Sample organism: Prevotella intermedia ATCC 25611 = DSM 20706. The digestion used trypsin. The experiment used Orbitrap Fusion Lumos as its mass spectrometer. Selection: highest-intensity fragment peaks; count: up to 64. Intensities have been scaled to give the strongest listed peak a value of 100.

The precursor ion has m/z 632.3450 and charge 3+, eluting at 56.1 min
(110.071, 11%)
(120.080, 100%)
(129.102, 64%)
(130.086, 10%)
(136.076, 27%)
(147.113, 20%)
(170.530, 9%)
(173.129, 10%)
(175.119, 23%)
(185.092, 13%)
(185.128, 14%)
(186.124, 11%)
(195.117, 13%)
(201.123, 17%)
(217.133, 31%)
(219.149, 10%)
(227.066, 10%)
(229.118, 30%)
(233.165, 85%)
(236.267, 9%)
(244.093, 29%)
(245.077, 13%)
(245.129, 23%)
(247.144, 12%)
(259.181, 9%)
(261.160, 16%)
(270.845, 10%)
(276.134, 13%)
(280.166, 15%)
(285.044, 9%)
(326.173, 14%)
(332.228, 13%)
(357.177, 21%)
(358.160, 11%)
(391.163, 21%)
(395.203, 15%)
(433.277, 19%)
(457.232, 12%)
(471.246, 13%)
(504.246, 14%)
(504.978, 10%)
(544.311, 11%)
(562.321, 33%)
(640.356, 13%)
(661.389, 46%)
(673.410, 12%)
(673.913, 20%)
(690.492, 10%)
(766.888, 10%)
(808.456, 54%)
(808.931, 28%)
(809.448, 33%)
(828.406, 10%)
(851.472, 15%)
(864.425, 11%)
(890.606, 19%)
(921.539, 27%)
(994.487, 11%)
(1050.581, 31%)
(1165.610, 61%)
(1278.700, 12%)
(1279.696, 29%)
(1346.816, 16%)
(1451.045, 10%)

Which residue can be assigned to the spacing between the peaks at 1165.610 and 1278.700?
Peak-to-peak difference 113.090; matches leucine or isoleucine (L/I), residue mass 113.084.

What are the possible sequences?
LFQDIIDELFVETGKK
Probability correct: 0.99

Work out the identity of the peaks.
120.080 [F immonium]; 233.165 [a2]; 129.102 [y1-H2O]; 1165.610 [y10]; 808.456 [y7]; 661.389 [y6]; 562.321 [y5]; 1050.581 [y9]; 229.118 [int. DI]; 244.093 [int. QD]; 808.931 [y14-H2O 2+]; 921.539 [y8]; 391.163 [int. FQD]; 357.177 [int. QDI]; 147.113 [y1]; 433.277 [y4]; 201.123 [int. DI-CO]; 261.160 [b2]; 504.246 [b4]; 276.134 [int. FQ]; 332.228 [y3]; 471.246 [int. IIDE]; 245.077 [int. DE]; 247.144 [int. FV]; 1278.700 [y11]; 457.232 [int. DIID]; 358.160 [int. IDE]; 186.124 [int. GK]; 544.311 [y5-H2O]; 130.086 [y1-NH3]; 219.149 [int. FV-CO]; 828.406 [b7-NH3]; 227.066 [int. DE-H2O]